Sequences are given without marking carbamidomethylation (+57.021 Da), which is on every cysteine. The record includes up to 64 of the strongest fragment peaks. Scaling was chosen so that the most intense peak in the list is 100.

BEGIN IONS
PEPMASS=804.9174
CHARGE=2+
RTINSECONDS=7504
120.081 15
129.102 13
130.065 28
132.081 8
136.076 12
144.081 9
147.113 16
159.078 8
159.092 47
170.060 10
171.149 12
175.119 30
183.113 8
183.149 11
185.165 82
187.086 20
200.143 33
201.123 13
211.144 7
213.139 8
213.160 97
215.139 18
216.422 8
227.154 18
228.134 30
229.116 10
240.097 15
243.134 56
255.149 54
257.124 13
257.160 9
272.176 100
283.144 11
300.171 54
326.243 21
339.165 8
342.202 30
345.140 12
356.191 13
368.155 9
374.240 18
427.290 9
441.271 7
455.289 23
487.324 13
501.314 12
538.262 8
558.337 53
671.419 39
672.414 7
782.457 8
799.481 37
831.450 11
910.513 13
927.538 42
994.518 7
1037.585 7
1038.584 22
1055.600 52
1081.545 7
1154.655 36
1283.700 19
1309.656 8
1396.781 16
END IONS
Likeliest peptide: WLVESYSEQLNIK (prob. 99%)
Elemental formula: C74H113N17O23 | Precursor error: +0.4 ppm | Explained intensity: 25% | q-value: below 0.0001 | Source protein: LysR-family transcriptional regulator (leuO, B4F123) | Location: 262-274 | Taxon: Proteus mirabilis | Precursor neutral mass: 1607.820 Da | Order not fixed by the main ion series: W1-L2, V3-E4, S7-Q9, N11-I12
Assignments:
129.102: y1-H2O
136.076: imm. Y
147.113: y1
159.092: imm. W
272.176: a2
300.171: b2
342.202: internal LVE
345.140: internal SEQ
356.191: internal QLN
374.240: y3
487.324: y4
831.450: y7
994.518: y8
1081.545: y9
1309.656: y11
Apparently also in the isolation window: LVLEVQQQLGGGIVR [z=2] - y1 175.119, b2 213.160, b3 326.243, b4 455.289, y5 501.314, y6 558.337, y7 671.419, y8 799.481, y9 927.538, y10 1055.600, y11 1154.655, y12 1283.700, y13 1396.781

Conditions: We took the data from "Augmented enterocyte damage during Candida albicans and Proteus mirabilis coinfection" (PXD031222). The study's record names Candida albicans and Proteus mirabilis HI4320. Conditions of this sample: strain: HI4320; medium: KBM cell culture medium; treatment: none (unconditioned medium); time: 5 h. Cleavage enzyme: trypsin. Which instrument? Q Exactive HF.